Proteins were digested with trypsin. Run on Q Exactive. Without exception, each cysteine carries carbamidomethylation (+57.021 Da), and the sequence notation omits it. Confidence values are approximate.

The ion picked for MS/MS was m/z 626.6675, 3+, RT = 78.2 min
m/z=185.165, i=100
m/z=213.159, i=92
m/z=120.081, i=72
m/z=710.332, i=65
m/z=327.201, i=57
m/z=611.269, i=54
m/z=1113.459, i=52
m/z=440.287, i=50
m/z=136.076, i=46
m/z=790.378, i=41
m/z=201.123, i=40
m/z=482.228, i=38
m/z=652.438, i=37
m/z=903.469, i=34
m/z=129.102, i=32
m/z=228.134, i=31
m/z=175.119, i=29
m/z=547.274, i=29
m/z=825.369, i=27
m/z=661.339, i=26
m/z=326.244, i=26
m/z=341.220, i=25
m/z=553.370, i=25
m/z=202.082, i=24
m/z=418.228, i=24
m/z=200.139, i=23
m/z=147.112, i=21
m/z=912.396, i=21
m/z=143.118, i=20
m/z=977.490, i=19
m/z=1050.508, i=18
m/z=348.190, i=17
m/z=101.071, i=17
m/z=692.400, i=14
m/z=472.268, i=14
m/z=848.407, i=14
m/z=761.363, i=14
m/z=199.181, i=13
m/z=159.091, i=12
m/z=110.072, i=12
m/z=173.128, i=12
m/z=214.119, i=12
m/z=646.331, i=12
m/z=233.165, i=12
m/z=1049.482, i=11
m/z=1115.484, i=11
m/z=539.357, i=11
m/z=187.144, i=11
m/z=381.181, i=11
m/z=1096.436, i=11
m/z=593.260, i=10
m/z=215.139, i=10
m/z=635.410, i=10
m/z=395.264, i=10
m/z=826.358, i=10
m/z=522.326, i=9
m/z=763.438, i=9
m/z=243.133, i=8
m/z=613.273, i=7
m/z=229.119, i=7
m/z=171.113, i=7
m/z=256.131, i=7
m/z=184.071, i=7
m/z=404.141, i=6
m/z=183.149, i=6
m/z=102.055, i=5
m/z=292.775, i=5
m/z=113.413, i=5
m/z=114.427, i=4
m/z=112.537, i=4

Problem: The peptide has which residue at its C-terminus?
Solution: That is lysine (K).

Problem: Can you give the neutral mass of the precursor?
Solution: Neutral mass = 3 × (m/z − 1.00728) = 1876.981 Da.

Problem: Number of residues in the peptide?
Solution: 17 amino acid residues.

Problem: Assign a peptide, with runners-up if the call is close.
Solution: VLLVNLISNSDVETM(ox)SK
How sure: 99%
Could also be: -

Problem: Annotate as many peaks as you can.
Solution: 102.055 (immonium E), 129.102 (y1-H2O), 147.112 (y1), 185.165 (a2), 213.159 (b2), 326.244 (b3), 327.201 (internal-LVN), 341.220 (internal-NLI), 381.181 (y3), 404.141 (internal-SNSD), 418.228 (y4-CH4SO), 440.287 (internal-LLVN), 482.228 (y4), 522.326 (b5-NH3), 539.357 (b5), 547.274 (y5-CH4SO), 593.260 (y5-H2O), 611.269 (y5), 635.410 (b6-NH3), 652.438 (b6), 710.332 (y6), 761.363 (y7-CH4SO), 825.369 (y7), 912.396 (y8), 1096.436 (y10-NH3)

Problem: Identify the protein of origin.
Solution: Hexokinase type 2 (Hex-t2, Q9NFT7), residues 112 to 128; number of other genes with the same peptide: 1.

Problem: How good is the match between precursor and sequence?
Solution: Compared with the calculated m/z (626.6678), the error amounts to -0.5 ppm.